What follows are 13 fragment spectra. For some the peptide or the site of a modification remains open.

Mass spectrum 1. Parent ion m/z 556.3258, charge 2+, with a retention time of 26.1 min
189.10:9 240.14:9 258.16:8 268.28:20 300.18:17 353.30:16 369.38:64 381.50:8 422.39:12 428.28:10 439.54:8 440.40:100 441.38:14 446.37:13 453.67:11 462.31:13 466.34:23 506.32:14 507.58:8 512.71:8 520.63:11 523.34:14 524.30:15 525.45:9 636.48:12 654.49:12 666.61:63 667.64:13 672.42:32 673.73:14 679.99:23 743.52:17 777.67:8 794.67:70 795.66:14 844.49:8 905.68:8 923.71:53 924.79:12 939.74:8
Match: STEQILATLK[+8.0142]
Conf.: 0.99
Modifications: a heavy SILAC label on K10
Error: -0.5 ppm
Organism: Mus musculus
Fragment ions: y2+ (268.28), y3+ (369.38), y4+ (440.40), y6+ (666.61), y7+ (794.67), y8+ (923.71), y8++ (462.31), y9++ (512.71), b2+ (189.10), b4+ (446.37), b6+ (672.42), b7+ (743.52), b8+ (844.49), y4-H2O+ (422.39), y8-H2O+ (905.68), b3-H2O+ (300.18), b4-H2O+ (428.28), b6-H2O+ (654.49), b9-H2O+ (939.74), y4+ iso1 (441.38), y6+ iso1 (667.64), y7+ iso1 (795.66), y8+ iso1 (924.79)

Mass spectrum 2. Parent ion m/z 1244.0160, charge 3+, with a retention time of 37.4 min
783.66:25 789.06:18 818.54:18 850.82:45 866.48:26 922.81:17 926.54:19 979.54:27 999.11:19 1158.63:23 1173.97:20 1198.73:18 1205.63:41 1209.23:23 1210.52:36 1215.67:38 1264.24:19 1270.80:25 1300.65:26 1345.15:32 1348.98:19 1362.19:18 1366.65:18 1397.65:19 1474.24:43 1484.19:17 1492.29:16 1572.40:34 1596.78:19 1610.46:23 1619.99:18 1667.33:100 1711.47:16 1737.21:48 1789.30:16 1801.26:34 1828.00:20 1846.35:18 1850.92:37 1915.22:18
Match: TSANPLTTLSSHLSQQLAVAAGLAQSLASQSANISGVK[+8.0142]
Conf.: 0.60
Fragment ions: y8+ (783.66), y14+ (1397.65), b18+ (1850.92), b28++ (1366.65), b30++ (1474.24), b33++ (1610.46), b34++ (1667.33), y37+++ or b12+ (1210.52)

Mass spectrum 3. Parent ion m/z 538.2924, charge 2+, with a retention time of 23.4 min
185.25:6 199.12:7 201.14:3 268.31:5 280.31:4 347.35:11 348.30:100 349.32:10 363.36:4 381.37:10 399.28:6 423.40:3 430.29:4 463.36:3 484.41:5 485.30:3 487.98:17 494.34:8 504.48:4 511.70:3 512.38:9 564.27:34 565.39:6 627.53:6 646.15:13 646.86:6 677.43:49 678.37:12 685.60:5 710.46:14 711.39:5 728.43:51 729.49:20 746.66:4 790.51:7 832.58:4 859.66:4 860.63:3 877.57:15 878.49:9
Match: TPSLITDYR[+10.0083]
Conf.: 0.99
Modifications: a heavy SILAC label on R9
Error: +10.9 ppm
Organism: Mus musculus
Fragment ions: y1+ (185.25), y2+ (348.30), y3+ (463.36), y4+ (564.27), y5+ (677.43), y6+ (790.51), y7+ (877.57), y8++ (487.98), b2+ (199.12), b4+ (399.28), b5+ (512.38), b7+ (728.43), y7-H2O+ (859.66), b3-H2O+ (268.31), b4-H2O+ (381.37), b5-H2O+ (494.34), b7-H2O+ (710.46), a5+ (484.41), y4+ iso1 (565.39), y5+ iso1 (678.37), b7-H2O+ iso1 (711.39), b7+ iso1 (729.49), y7+ iso1 (878.49)

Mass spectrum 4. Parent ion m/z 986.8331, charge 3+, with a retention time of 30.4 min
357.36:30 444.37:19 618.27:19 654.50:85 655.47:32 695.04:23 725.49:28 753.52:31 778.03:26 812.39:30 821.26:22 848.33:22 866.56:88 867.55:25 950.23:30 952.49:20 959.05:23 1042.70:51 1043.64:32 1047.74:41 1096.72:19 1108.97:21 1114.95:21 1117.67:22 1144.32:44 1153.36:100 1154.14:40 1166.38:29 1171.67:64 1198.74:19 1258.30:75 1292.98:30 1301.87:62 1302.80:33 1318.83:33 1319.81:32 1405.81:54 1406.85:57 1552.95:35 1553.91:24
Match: [+57.0215]-HKSDVEIPATVTAFSFEDDSAPLSPLK
Conf.: 0.35
Other possibilities: H[+57.0215]KSDVEIPATVTAFSFEDDSAPLSPLK (0.20); HKSDVE[+57.0215]IPATVTAFSFEDDSAPLSPLK (0.05); HK[+57.0215]SDVEIPATVTAFSFEDDSAPLSPLK (0.05)
These differ only in where the modification sits.
Fragment ions, assuming the first: y3+ (357.36), y4+ (444.37), y6+ (654.50), y10+ (1042.70), y11+ (1171.67), y13+ (1405.81), y14+ (1552.95), b6+ (753.52), b7+ (866.56), b11++ (618.27), b15++ (821.26), b17++ (959.05), b21++ (1153.36), b23++ (1258.30), b24++ (1301.87), b17-H2O++ (950.23), b21-H2O++ (1144.32), y7+ or a6+ (725.49), b20-H2O++ or b20-NH3++ (1108.97), b20++ or b10-H2O+ (1117.67), y12+ or y25++ (1318.83), b13+ or b26++ (1406.85), y6+ iso1 (655.47), b7+ iso1 (867.55), y10+ iso1 (1043.64)

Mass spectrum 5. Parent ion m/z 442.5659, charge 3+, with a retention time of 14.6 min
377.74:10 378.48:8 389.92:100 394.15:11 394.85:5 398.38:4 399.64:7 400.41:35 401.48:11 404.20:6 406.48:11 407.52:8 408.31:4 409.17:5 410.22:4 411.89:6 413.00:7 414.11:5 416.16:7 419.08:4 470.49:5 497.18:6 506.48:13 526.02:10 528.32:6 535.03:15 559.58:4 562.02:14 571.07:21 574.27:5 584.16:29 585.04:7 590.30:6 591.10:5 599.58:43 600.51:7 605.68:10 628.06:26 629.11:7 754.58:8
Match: AGEEK[+57.0215]PEKPQR
Conf.: 0.30
Other possibilities: AGE[+57.0215]EKPEKPQR (0.15); AGEE[+57.0215]KPEKPQR (0.10); AGEEKPE[+57.0215]KPQR (0.10)
These differ only in where the modification sits.
Fragment ions, assuming the first: y3+ (400.41), y4+ (528.32), y6++ (377.74), y8++ (535.03), y9++ (599.58), y10++ (628.06), y8-H2O++ (526.02), y3+ iso1 (401.48)

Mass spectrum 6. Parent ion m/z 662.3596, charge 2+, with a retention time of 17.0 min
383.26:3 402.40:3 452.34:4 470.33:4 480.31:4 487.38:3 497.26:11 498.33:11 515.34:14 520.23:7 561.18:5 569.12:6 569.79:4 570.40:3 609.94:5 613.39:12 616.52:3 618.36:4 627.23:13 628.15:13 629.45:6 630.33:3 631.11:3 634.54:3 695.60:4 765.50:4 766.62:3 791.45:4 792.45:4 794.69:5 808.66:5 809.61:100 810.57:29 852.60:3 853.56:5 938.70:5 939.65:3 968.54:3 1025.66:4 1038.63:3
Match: LANSEPVGTQTAK[+8.0142]
Conf.: 0.90
Modifications: a heavy SILAC label on K13
Error: +9.4 ppm
Organism: Mus musculus
Fragment ions: y6+ (613.39), y8+ (809.61), y9+ (938.70), y10+ (1025.66), y11++ (570.40), b5+ (515.34), b5-H2O+ (497.26), b5-NH3+ (498.33), b9-NH3+ (852.60), a5+ (487.38), y8+ iso1 (810.57), y9+ iso1 (939.65)

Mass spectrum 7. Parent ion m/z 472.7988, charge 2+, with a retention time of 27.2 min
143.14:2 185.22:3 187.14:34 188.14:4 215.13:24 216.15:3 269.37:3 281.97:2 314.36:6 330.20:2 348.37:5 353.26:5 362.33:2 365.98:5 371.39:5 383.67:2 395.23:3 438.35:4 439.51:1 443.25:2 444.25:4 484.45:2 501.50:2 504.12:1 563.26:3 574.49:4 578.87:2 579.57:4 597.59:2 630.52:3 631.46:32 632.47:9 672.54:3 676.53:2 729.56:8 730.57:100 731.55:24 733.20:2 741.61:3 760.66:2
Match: TIVGLLYR[+10.0083]
Conf.: 0.99
Modifications: a heavy SILAC label on R8
Error: +10.6 ppm
Organism: Mus musculus
Fragment ions: y1+ (185.22), y2+ (348.37), y4+ (574.49), y5+ (631.46), y6+ (730.57), y6++ (365.98), b2+ (215.13), b3+ (314.36), b4+ (371.39), b5+ (484.45), b6+ (597.59), b7+ (760.66), b4-H2O+ (353.26), b6-H2O+ (579.57), a2+ (187.14), y5+ iso1 (632.47), y6+ iso1 (731.55)

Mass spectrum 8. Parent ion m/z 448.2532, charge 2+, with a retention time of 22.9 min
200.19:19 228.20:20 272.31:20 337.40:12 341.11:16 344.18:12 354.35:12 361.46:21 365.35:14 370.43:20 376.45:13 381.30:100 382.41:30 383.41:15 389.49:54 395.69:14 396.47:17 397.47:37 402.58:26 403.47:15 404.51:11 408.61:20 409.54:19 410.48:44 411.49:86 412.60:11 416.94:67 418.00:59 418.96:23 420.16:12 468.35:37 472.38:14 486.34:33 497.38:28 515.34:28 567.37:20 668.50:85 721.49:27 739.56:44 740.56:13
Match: none found

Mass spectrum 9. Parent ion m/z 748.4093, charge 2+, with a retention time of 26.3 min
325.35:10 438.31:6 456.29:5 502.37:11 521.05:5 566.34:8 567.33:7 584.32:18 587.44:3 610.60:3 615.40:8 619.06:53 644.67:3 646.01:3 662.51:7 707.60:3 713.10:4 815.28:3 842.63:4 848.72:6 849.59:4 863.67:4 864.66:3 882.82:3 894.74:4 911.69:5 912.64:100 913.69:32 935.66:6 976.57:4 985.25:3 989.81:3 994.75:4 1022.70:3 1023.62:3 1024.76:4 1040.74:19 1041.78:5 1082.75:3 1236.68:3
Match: DGSPVQPSLLSLM[+15.9949]K[+8.0142]
Conf.: 0.99
Modifications: oxidation on M13 and a heavy SILAC label on K14
Error: +13.2 ppm
Organism: Mus musculus
Fragment ions: y4+ (502.37), y5+ (615.40), y8+ (912.64), y9+ (1040.74), y9++ (521.05), y11++ (619.06), y12++ (662.51), b5+ (456.29), b6+ (584.32), y8-H2O+ (894.74), y9-H2O+ (1022.70), y9-NH3+ (1023.62), b5-H2O+ (438.31), b6-H2O+ (566.34), b10-H2O+ (976.57), y8+ iso1 (913.69), y9+ iso1 (1041.78)

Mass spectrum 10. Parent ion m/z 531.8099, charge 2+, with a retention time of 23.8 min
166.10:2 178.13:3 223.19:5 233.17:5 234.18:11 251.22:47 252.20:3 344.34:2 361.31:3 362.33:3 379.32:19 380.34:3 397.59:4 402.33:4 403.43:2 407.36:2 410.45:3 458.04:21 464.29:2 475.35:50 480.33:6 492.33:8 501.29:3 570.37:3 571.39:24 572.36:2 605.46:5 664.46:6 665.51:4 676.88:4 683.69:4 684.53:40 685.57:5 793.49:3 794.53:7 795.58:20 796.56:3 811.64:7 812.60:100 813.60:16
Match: LHQILC[+57.0215]LR[+10.0083]
Conf.: 0.99
Modifications: carbamidomethylation on C6 and a heavy SILAC label on R8
Error: +0.9 ppm
Organism: Mus musculus
Fragment ions: y4+ (571.39), y5+ (684.53), y6+ (812.60), b2+ (251.22), b3+ (379.32), b4+ (492.33), b5+ (605.46), y6-H2O+ (794.53), y6-NH3+ (795.58), b2-H2O+ (233.17), b2-NH3+ (234.18), b3-H2O+ (361.31), b3-NH3+ (362.33), a2+ (223.19), y7++ or b4-NH3+ (475.35), b3+ iso1 (380.34), y4+ iso1 (572.36), y5+ iso1 (685.57), y6-NH3+ iso1 (796.56), y6+ iso1 (813.60)

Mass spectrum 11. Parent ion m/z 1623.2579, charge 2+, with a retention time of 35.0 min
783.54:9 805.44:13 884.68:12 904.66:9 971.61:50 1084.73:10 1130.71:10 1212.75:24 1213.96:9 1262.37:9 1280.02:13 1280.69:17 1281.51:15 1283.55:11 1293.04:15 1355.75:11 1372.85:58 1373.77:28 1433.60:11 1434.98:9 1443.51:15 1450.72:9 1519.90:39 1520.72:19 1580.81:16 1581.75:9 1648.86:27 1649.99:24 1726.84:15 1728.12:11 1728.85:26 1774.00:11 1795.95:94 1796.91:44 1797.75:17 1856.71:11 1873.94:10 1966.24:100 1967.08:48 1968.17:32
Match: FNVGEDC[+57.0215]PVFDGLFEFC[+57.0215]QLSTGGSVASAVK[+8.0142]
Conf.: 0.90
Modifications: carbamidomethylation on C7, carbamidomethylation on C17 and a heavy SILAC label on K30
Error: +2.3 ppm
Organism: Mus musculus
Fragment ions: y9+ (783.54), y10+ (884.68), y11+ (971.61), y12+ (1084.73), y13+ (1212.75), y14+ (1372.85), y15+ (1519.90), y16+ (1648.86), y17+ (1795.95), y19+ (1966.24), y24++ (1293.04), y27++ (1443.51), b11+ (1280.69), b13+ (1450.72), b15+ (1726.84), b16+ (1873.94), y14-NH3+ (1355.75), b7-NH3+ (805.44), b13-NH3+ (1433.60), b14-NH3+ (1580.81), b11+ iso1 (1281.51), y14+ iso1 (1373.77), y15+ iso1 (1520.72), b14-NH3+ iso1 (1581.75), y16+ iso1 (1649.99), y17+ iso1 (1796.91), y19+ iso1 (1967.08)

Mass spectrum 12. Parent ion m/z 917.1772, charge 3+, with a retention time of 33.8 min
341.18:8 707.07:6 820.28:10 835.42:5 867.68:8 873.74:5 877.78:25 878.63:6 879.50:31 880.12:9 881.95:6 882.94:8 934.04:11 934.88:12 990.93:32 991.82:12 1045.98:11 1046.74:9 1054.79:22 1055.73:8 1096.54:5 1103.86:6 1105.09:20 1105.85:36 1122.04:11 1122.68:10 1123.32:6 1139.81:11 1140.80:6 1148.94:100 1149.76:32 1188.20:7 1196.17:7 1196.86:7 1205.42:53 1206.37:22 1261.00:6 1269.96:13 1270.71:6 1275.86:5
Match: NPELSTQLIDIIHTAASQANK[+8.0142]DLLK[+8.0142]
Conf.: 0.99
Modifications: a heavy SILAC label on K21 and a heavy SILAC label on K25
Error: +3.8 ppm
Organism: Mus musculus
Fragment ions: y10+ (1103.86), y12+ (1275.86), y13++ (707.07), y15++ (820.28), y16++ (877.78), y17++ (934.04), y18++ (990.93), y19++ (1054.79), y20++ (1105.09), y21++ (1148.94), y22++ (1205.42), y23++ (1269.96), y24+++ (879.50), b3+ (341.18), y21-H2O++ (1139.81), y22-H2O++ (1196.17)

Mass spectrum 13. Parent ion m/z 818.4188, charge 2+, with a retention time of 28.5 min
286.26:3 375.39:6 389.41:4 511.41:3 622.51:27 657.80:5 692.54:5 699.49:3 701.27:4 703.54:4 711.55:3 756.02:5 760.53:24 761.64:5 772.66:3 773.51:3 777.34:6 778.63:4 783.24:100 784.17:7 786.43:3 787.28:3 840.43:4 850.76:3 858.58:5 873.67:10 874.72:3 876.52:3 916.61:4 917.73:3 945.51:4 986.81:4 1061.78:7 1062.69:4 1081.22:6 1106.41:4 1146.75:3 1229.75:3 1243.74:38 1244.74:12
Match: FSSAPC[+57.0215]LLGSQVFSK[+8.0142]
Conf.: 0.99
Modifications: carbamidomethylation on C6 and a heavy SILAC label on K15
Error: +0.8 ppm
Organism: Mus musculus
Fragment ions: y3+ (389.41), y6+ (703.54), y7+ (760.53), y8+ (873.67), y9+ (986.81), y10+ (1146.75), y11+ (1243.74), b8+ (876.52), b4-H2O+ (375.39), b8-H2O+ (858.58), b12-H2O+ (1229.75), y11++ or a6+ (622.51), y7+ iso1 (761.64), y8+ iso1 (874.72), y11+ iso1 (1244.74)

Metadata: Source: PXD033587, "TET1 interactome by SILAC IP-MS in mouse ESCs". In terms of species, the sample is from Mus musculus. Sample details: material: embryonic stem cells; silac mix: empty vector IP (light) vs Tet1 FLAG IP (heavy). Protease used: trypsin. Fragmentation was carried out by CID, with LTQ Orbitrap Velos as the instrument. Fragment tolerance: 0.5 m/z.